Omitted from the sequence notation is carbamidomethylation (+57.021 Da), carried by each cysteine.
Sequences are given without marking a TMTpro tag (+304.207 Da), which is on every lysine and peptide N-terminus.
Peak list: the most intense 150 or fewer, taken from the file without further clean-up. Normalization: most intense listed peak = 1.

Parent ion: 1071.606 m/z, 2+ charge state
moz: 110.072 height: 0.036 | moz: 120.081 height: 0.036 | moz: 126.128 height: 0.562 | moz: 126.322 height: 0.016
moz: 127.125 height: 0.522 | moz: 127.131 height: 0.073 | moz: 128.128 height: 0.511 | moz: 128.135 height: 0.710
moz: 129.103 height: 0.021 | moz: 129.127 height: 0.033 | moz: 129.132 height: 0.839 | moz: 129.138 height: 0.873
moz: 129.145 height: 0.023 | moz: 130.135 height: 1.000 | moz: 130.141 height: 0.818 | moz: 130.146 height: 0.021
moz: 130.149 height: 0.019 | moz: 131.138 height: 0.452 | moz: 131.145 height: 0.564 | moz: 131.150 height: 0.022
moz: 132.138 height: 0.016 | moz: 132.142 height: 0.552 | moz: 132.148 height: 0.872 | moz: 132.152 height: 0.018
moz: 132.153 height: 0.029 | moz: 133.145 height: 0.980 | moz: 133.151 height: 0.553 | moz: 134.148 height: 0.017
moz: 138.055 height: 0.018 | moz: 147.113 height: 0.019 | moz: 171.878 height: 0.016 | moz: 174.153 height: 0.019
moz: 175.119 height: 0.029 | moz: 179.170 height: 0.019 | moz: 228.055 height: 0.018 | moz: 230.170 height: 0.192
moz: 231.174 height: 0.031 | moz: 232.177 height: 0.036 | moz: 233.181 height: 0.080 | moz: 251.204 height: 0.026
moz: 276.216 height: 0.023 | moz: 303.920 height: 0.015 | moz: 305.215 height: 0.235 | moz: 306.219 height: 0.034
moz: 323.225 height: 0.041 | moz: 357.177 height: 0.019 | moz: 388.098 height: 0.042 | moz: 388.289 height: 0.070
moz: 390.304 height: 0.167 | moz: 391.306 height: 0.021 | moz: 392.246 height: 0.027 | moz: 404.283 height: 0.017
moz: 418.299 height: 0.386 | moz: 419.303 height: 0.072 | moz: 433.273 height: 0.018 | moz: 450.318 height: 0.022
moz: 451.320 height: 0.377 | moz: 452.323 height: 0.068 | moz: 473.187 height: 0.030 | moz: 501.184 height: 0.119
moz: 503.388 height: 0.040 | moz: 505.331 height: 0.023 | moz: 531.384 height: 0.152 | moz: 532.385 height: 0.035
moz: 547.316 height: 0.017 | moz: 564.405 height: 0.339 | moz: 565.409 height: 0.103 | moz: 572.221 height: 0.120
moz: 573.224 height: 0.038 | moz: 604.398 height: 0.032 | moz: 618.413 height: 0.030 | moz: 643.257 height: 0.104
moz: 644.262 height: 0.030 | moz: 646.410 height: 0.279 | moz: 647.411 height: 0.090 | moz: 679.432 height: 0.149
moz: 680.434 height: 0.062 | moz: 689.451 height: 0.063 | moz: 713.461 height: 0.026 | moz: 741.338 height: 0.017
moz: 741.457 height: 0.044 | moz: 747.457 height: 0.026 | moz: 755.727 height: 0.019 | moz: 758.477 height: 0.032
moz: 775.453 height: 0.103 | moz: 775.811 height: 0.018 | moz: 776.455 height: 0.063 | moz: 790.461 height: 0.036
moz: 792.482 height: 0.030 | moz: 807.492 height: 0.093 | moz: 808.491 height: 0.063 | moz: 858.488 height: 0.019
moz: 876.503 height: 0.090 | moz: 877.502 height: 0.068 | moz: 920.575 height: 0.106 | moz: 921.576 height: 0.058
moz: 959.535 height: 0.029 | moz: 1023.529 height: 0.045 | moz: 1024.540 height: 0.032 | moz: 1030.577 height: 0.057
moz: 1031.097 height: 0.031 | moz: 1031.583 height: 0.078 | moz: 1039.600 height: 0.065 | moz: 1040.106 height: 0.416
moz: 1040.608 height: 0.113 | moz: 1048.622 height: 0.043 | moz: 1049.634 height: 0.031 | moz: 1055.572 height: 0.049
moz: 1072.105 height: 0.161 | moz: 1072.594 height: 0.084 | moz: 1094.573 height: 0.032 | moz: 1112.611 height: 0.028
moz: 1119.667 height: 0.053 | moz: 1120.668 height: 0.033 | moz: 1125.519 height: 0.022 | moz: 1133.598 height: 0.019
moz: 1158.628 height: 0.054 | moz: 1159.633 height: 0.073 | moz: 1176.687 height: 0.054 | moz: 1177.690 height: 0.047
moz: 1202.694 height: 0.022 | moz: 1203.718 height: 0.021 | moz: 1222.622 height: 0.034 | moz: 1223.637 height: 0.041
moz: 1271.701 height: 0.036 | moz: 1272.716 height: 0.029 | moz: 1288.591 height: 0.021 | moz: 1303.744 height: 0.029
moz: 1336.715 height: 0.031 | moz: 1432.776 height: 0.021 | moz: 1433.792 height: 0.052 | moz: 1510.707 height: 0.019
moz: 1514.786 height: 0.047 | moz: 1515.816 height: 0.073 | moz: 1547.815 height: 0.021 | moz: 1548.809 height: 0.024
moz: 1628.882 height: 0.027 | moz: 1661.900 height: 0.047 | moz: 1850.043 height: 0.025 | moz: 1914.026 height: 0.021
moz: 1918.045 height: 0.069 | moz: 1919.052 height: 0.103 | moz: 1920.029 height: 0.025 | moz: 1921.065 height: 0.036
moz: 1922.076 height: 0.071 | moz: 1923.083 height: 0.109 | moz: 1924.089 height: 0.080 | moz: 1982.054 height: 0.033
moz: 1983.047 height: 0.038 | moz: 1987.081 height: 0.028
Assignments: 451.32: y1 +K, 564.41: y2 +L, 679.43: y3 +D, 807.49: y4 +Q, 920.58: y5 +L, 1119.67: y7 +AQ, 418.30: b1 +I, 531.38: b2 +I, 646.41: b3 +D, 775.45: b4 +E, 876.50: b5 +T, 1023.53: b6 +M[+15.9949], 1094.57: b7 +A, 1222.62: b8 +Q, 790.46: y4-NH3, 858.49: b5-H2O, 959.54: b6-CH4SO, 1030.58: b7-CH4SO, 1158.63: b8-CH4SO, 390.30: a1, 503.39: a2, 618.41: a3, 747.46: a4, 1039.60: parent-CH4SO++, 357.18: internal-LQD, 305.22: tag ion, 126.13: reporter ion, 127.13: reporter ion, 127.13: reporter ion, 128.13: reporter ion, 128.14: reporter ion, 129.13: reporter ion, 129.13: reporter ion, 129.14: reporter ion, 129.15: reporter ion, 130.14: reporter ion, 130.14: reporter ion, 130.15: reporter ion, 130.15: reporter ion, 131.14: reporter ion, 131.15: reporter ion, 131.15: reporter ion, 132.14: reporter ion, 132.14: reporter ion, 132.15: reporter ion, 132.15: reporter ion, 132.15: reporter ion, 133.15: reporter ion, 133.15: reporter ion, 134.15: reporter ion, 306.22: tag ion iso1, 391.31: a1 iso1, 419.30: b1 iso1, 452.32: y1 iso1, 532.39: b2 iso1, 565.41: y2 iso1, 647.41: b3 iso1, 680.43: y3 iso1, 776.46: b4 iso1, 808.49: y4 iso1, 877.50: b5 iso1, 921.58: y5 iso1, 1024.54: b6 iso1, 1120.67: y7 iso1, 1159.63: b8-CH4SO iso1
ID: IIDETM[+15.9949]AQLQDLK [high]
Modified residues: oxidation on M6
Chemical formula: C81[13C]14H162N18[15N]4O30S
Monoisotopic mass: 2141.1899 Da
Share of listed intensity explained: 78%
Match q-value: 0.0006

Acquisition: Recorded for this sample: organism: Homo sapiens; influenza A virus; strain: A549; material: cells; fraction: F14. Digestion of the proteins employed trypsin. The method of fragmentation was HCD.